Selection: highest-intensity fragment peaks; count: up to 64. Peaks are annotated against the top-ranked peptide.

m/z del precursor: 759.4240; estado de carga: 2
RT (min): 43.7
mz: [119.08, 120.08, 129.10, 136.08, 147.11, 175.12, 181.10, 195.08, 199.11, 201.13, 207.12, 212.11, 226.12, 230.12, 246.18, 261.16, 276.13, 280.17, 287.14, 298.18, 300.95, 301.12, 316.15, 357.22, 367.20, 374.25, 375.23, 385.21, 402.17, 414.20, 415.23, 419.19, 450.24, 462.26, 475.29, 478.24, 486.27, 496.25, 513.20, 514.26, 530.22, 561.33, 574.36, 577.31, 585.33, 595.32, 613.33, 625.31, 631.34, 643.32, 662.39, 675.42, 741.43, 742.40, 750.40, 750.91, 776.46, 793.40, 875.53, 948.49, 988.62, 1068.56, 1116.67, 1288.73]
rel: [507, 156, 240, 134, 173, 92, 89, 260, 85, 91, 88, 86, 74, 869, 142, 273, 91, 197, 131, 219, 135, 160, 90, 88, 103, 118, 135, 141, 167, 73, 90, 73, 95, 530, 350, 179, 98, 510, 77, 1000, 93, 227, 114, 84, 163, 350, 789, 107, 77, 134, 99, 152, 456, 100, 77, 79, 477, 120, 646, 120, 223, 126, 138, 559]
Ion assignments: 147.11 -> y(1) +K; 261.16 -> y(2) +N; 374.25 -> y(3) +L; 475.29 -> y(4) +T; 574.36 -> y(5) +V; 675.42 -> y(6) +T; 776.46 -> y(7) +T; 875.53 -> y(8) +V; 988.62 -> y(9) +I; 1116.67 -> y(10) +Q; 1288.73 -> y(12) +GD; 230.12 -> b(2) +TQ; 287.14 -> b(3) +G; 402.17 -> b(4) +D; 530.22 -> b(5) +Q; 129.10 -> y(1)-H2O; 357.22 -> y(3)-NH3; 212.11 -> b(2)-H2O; 513.20 -> b(5)-NH3; 750.91 -> p-NH3 2+; 301.12 -> internal QGD; 414.20 -> internal GDQI
Putative peptide: TQGDQIVTTVTLNK
Estimated confidence: 0.99
Precursor mass error: +15.6 ppm
Bonds covered: 12 of 13
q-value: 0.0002
Protein's organism: Carnobacterium maltaromaticum

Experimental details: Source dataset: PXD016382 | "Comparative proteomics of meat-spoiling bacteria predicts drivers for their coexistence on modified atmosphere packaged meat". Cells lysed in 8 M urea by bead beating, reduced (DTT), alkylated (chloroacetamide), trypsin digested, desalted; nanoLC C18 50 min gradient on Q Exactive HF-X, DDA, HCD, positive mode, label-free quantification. Experimental condition: material: bacterial cells; medium: meat simulation medium; time: exponential growth phase. Protease used: trypsin. The spectra come from Q Exactive HF-X, and fragmentation was by HCD.